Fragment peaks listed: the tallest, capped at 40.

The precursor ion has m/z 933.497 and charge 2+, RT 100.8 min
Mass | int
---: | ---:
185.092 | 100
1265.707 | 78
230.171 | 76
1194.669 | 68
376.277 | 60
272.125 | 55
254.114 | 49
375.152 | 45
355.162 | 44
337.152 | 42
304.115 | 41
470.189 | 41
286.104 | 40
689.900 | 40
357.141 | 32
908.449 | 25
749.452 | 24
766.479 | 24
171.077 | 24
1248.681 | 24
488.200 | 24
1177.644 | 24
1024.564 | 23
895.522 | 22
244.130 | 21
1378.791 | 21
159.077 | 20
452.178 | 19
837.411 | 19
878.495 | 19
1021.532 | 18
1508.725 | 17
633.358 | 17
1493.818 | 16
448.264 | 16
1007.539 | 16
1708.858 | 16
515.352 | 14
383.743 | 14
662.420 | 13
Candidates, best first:
- (ac)-AASTDIAGLEESFRK(tmt) (confidence 0.99)
Calculated monoisotopic mass: 1864.9733 Da
Explained intensity: 81%
Bond coverage: 10 of 14
Observed mass: 1864.979 Da
Peak identities: {"159.077": "AS internal", "185.092": "b2", "230.171": "intact tag", "244.130": "a3", "254.114": "b3-H2O", "272.125": "b3", "286.104": "STD-H2O internal", "304.115": "STD internal", "355.162": "b4-H2O", "375.152": "ASTD internal", "376.277": "y1", "470.189": "b5-H2O", "488.200": "b5", "515.352": "y2-NH3", "633.358": "y9^2+", "662.420": "y3-NH3", "689.900": "y10^2+", "749.452": "y4-NH3", "766.479": "y4", "878.495": "y5-NH3", "895.522": "y5", "1007.539": "y6-NH3", "1024.564": "y6", "1177.644": "y8-NH3", "1194.669": "y8", "1248.681": "y9-NH3", "1265.707": "y9", "1378.791": "y10", "1493.818": "y11"}

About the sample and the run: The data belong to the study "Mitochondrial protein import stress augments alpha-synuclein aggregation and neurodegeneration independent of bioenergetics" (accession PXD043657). The sample material stems from Mus musculus. Experimental condition: material: spinal cord, Triton X-100 insoluble fraction; extract: 0.5% Triton X-100 insoluble fraction. Proteolysis was carried out with trypsin. The instrument used was Orbitrap Fusion Lumos.